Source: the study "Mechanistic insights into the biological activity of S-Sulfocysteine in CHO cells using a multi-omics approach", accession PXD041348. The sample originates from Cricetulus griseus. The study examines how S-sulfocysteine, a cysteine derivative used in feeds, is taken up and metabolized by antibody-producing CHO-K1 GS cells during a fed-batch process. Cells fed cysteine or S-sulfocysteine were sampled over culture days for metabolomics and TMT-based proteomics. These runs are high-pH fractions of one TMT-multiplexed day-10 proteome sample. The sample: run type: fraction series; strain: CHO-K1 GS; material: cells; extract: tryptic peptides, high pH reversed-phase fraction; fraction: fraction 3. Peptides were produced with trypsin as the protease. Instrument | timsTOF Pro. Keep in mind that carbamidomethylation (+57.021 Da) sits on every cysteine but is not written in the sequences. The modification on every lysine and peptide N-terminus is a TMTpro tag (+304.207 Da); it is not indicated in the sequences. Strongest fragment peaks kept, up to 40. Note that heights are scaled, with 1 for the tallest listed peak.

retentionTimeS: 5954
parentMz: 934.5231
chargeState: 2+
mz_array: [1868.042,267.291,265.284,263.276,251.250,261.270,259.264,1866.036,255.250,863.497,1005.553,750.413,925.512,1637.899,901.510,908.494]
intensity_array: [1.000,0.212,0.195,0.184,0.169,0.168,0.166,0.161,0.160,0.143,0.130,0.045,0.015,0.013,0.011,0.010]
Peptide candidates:
1) ACTLIPGPDSTK - 90%
Modified residues: only the fixed ones
Formula: C69[13C]14H140N16[15N]4O25S
Calculated mass: 1867.0370 Da
Error: -2.9 ppm
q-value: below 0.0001
Precursor neutral mass: 1867.032 Da
Order not fixed by the main ion series: A1-L4, G7-K12
What each peak is:
b4: 750.413
b5: 863.497
y6: 908.494
precursor-H2O(2+): 925.512
y7: 1005.553
precursor: 1868.042